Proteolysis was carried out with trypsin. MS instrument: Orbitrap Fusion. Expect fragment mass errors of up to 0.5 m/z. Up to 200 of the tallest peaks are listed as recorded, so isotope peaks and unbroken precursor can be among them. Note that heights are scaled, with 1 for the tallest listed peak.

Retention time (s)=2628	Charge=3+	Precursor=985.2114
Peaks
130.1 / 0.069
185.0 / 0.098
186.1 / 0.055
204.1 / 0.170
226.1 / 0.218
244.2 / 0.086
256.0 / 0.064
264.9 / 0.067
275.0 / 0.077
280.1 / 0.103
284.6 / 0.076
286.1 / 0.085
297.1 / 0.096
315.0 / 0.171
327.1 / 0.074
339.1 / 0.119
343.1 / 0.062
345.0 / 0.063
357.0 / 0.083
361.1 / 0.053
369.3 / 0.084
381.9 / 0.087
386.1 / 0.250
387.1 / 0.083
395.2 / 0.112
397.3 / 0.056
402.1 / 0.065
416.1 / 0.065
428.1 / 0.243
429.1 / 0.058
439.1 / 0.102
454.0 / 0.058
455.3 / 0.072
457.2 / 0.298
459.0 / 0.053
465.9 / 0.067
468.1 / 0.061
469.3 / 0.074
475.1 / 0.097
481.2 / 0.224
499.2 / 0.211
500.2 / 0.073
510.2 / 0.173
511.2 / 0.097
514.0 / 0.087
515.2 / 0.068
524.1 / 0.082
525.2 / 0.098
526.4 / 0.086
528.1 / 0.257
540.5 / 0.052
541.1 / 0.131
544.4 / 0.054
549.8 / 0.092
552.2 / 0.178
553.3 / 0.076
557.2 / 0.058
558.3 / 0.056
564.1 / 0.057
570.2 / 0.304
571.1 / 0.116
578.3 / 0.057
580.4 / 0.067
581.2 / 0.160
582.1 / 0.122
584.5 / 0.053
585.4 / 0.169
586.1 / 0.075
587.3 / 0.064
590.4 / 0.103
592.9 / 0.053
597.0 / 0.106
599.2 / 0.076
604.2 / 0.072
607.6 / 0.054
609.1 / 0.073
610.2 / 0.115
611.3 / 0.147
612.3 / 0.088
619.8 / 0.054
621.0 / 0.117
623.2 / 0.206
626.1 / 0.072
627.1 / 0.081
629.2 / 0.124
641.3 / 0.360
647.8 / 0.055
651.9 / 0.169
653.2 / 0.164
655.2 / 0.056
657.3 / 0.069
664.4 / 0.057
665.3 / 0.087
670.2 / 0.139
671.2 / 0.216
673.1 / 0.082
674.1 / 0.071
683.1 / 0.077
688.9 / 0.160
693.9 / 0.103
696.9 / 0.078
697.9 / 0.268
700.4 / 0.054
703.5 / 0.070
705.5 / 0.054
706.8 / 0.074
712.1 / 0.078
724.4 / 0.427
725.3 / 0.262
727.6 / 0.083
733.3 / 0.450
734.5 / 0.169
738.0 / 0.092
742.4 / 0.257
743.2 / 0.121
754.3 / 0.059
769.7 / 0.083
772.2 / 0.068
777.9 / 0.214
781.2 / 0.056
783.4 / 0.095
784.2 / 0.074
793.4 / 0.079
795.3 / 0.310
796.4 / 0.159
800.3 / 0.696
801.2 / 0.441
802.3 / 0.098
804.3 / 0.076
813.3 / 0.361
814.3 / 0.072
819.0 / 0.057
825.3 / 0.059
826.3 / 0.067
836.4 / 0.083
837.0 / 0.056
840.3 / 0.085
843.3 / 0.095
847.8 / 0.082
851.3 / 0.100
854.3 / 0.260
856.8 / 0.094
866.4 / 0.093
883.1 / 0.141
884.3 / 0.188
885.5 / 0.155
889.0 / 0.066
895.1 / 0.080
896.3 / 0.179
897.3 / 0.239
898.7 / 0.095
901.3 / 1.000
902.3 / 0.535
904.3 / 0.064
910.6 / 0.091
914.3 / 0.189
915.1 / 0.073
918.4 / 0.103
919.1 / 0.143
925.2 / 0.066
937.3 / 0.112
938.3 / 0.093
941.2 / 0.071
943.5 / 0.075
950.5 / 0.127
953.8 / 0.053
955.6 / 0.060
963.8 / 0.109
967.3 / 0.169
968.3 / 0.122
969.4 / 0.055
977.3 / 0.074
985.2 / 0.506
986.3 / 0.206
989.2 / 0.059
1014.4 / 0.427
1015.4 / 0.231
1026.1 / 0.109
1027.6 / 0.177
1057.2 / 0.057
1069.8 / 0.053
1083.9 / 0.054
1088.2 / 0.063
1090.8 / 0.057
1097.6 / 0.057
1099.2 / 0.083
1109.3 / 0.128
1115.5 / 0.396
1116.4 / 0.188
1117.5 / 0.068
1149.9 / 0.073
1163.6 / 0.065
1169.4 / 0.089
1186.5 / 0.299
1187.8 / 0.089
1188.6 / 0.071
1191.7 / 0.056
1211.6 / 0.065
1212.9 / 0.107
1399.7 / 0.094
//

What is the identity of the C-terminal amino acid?
Lysine, written K.

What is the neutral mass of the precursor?
2952.612 Da, from (m/z − 1.00728) × 3.

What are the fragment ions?
b2 = 185.0, y2 = 204.1, y3 = 275.0, b3 = 286.1, b4-H2O = 339.1, b4 = 357.0, b5 = 428.1, b5+i = 429.1, y5-H2O = 457.2, y5 = 475.1, b6-H2O = 481.2, b6 = 499.2, b6+i = 500.2, b7-H2O = 552.2, b7-H2O+i = 553.3, b7 = 570.2, b7+i = 571.1, y6-H2O = 586.1, y6 = 604.2, b8 = 641.3, b17^2 = 706.8, b9-H2O = 724.4, b9-H2O+i = 725.3, b18-H2O^2 = 733.3, b9 or b18^2 = 742.4, b19^2 = 777.9, b10-H2O = 795.3, b10-H2O+i = 796.4, y8 = 800.3, y8+i = 801.2, b10 or b20^2 = 813.3, y9 = 901.3, y9+i = 902.3, b11 = 914.3, b11+i = 915.1, y10 = 1014.4, y10+i = 1015.4, y11 = 1115.5, y11+i = 1116.4, y12 = 1186.5, y15 = 1399.7

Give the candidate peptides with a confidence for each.
1. IATAAAAATATAIAAATAAAAAATLTPVESIAGK [99%]

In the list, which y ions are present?
y2, y3, y5, y6, y8, y9, y10, y11, y12 and y15.

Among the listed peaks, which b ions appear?
b2, b3, b4, b5, b6, b7, b8, b11, b17 and b19.